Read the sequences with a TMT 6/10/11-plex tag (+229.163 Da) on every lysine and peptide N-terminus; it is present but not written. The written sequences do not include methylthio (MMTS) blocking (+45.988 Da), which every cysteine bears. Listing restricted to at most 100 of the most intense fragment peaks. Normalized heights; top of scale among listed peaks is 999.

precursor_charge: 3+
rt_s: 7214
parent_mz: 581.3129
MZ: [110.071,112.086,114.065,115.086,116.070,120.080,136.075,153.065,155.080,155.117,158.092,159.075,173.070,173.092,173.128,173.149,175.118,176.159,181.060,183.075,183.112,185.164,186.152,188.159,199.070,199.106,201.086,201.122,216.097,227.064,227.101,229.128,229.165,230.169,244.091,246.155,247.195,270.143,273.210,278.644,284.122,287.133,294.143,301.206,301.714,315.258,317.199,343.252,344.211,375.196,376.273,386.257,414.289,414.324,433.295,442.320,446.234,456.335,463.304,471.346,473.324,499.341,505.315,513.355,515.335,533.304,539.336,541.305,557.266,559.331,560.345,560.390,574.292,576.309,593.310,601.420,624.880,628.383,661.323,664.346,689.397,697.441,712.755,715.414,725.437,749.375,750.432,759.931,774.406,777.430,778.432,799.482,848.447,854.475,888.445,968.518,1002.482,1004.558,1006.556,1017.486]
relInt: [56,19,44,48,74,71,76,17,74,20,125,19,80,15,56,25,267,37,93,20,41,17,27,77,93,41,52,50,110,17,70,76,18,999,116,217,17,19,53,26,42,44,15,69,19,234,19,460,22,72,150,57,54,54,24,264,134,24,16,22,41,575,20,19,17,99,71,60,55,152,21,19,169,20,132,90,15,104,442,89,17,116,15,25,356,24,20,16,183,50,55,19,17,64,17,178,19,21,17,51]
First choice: IVGPEENLSQAEAR
P(correct): 0.99
Lower-ranked matches: none found
Elemental formula: C71[13C]4H125N20[15N]O26
Error: -2.3 ppm
Intensity explained: 68%
Cleavages seen: 12 of 13
Order taken from the database: P4-E5
Ion assignments: {"Imm-R-NH3": 112.086, "GP internal": 155.080, "y1-NH3": 158.092, "AE-CO internal": 173.092, "LS-CO internal": 173.128, "y1": 175.118, "AE-H2O internal": 183.075, "LS-H2O internal": 183.112, "PE-CO internal": 199.106, "AE internal": 201.086, "LS internal": 201.122, "SQ internal": 216.097, "PE internal": 227.101, "y2-NH3": 229.128, "tag ion": 230.169, "EN internal": 244.091, "y2": 246.155, "y5-H2O++": 278.644, "GPE internal": 284.122, "SQA internal": 287.133, "a1": 315.258, "b1": 343.252, "y3": 375.196, "a2": 414.324, "b2": 442.320, "y4": 446.234, "a3": 471.346, "b3": 499.341, "y5-NH3": 557.266, "y5": 574.292, "y6": 661.323, "a5": 697.441, "b5": 725.437, "y7": 774.406, "b6": 854.475, "y8": 888.445, "b7": 968.518, "y9": 1017.486}
Looks chimeric with: ALVDSLSAR (2+, m/z 580.84): b2 414.289, b3 513.355, y5 533.304, b4 628.383, b5 715.414

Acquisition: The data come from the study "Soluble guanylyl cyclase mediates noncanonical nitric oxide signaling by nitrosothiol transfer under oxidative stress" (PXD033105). The study covers Mus musculus and Rattus norvegicus. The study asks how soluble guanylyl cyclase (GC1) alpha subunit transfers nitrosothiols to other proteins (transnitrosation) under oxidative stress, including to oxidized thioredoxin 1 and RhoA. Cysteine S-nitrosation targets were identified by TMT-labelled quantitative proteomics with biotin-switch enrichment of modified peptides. Enzymatic digestion was performed using trypsin. Spectra were acquired on Q Exactive HF.